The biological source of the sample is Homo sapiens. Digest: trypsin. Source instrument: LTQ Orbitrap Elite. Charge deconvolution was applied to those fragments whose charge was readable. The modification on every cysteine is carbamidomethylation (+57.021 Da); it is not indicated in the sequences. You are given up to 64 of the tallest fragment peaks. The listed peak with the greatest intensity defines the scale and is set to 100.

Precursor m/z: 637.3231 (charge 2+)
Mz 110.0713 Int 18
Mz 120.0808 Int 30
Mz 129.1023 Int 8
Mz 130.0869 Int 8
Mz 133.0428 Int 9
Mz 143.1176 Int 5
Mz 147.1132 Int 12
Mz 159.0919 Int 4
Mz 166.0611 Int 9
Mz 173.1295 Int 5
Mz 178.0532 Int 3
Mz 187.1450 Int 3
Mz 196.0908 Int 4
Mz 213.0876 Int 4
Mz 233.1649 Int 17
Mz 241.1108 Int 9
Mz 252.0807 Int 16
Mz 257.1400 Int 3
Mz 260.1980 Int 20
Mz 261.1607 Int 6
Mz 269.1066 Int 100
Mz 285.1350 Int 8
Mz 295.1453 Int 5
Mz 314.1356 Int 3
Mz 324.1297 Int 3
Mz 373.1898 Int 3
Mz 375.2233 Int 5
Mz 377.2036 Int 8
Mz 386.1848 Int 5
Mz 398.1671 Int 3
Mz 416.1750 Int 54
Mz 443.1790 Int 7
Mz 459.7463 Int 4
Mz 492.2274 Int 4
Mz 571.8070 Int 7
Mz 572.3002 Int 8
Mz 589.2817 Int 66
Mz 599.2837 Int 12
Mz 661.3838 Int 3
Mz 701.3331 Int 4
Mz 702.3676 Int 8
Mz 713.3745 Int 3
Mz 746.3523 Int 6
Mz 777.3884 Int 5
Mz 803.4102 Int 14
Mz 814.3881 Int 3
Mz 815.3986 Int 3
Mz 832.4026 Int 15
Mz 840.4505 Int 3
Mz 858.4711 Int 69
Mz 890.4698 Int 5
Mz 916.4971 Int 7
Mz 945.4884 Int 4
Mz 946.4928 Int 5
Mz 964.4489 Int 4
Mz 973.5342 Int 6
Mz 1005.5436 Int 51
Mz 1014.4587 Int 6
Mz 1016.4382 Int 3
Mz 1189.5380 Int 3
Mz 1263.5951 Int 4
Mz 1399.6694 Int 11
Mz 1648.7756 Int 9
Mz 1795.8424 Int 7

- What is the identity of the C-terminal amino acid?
  That is lysine (K).

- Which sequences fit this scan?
  MHFPTWVDLK
Confidence: 0.99

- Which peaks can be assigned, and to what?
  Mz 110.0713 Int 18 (imm. H)
Mz 120.0808 Int 30 (imm. F)
Mz 129.1023 Int 8 (y1-H2O)
Mz 130.0869 Int 8 (y1-NH3)
Mz 133.0428 Int 9 (unassigned)
Mz 143.1176 Int 5 (unassigned)
Mz 147.1132 Int 12 (y1)
Mz 159.0919 Int 4 (imm. W)
Mz 166.0611 Int 9 (unassigned)
Mz 173.1295 Int 5 (unassigned)
Mz 178.0532 Int 3 (unassigned)
Mz 187.1450 Int 3 (unassigned)
Mz 196.0908 Int 4 (unassigned)
Mz 213.0876 Int 4 (unassigned)
Mz 233.1649 Int 17 (unassigned)
Mz 241.1108 Int 9 (a2)
Mz 252.0807 Int 16 (unassigned)
Mz 257.1400 Int 3 (internal-HF-CO)
Mz 260.1980 Int 20 (y2)
Mz 261.1607 Int 6 (unassigned)
Mz 269.1066 Int 100 (b2)
Mz 285.1350 Int 8 (internal-HF)
Mz 295.1453 Int 5 (unassigned)
Mz 314.1356 Int 3 (unassigned)
Mz 324.1297 Int 3 (unassigned)
Mz 373.1898 Int 3 (unassigned)
Mz 375.2233 Int 5 (y3)
Mz 377.2036 Int 8 (unassigned)
Mz 386.1848 Int 5 (unassigned)
Mz 398.1671 Int 3 (b3-H2O)
Mz 416.1750 Int 54 (b3)
Mz 443.1790 Int 7 (unassigned)
Mz 459.7463 Int 4 (unassigned)
Mz 492.2274 Int 4 (unassigned)
Mz 571.8070 Int 7 (y9^2+)
Mz 572.3002 Int 8 (unassigned)
Mz 589.2817 Int 66 (unassigned)
Mz 599.2837 Int 12 (internal-PTWVD)
Mz 661.3838 Int 3 (unassigned)
Mz 701.3331 Int 4 (unassigned)
Mz 702.3676 Int 8 (unassigned)
Mz 713.3745 Int 3 (unassigned)
Mz 746.3523 Int 6 (unassigned)
Mz 777.3884 Int 5 (unassigned)
Mz 803.4102 Int 14 (unassigned)
Mz 814.3881 Int 3 (unassigned)
Mz 815.3986 Int 3 (unassigned)
Mz 832.4026 Int 15 (unassigned)
Mz 840.4505 Int 3 (y7-H2O)
Mz 858.4711 Int 69 (y7)
Mz 890.4698 Int 5 (unassigned)
Mz 916.4971 Int 7 (unassigned)
Mz 945.4884 Int 4 (unassigned)
Mz 946.4928 Int 5 (unassigned)
Mz 964.4489 Int 4 (unassigned)
Mz 973.5342 Int 6 (unassigned)
Mz 1005.5436 Int 51 (y8)
Mz 1014.4587 Int 6 (b8)
Mz 1016.4382 Int 3 (unassigned)
Mz 1189.5380 Int 3 (unassigned)
Mz 1263.5951 Int 4 (unassigned)
Mz 1399.6694 Int 11 (unassigned)
Mz 1648.7756 Int 9 (unassigned)
Mz 1795.8424 Int 7 (unassigned)

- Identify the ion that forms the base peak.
  The signal at m/z 269.1066 corresponds to b2, namely the first 2 residues (MH), charge 1+.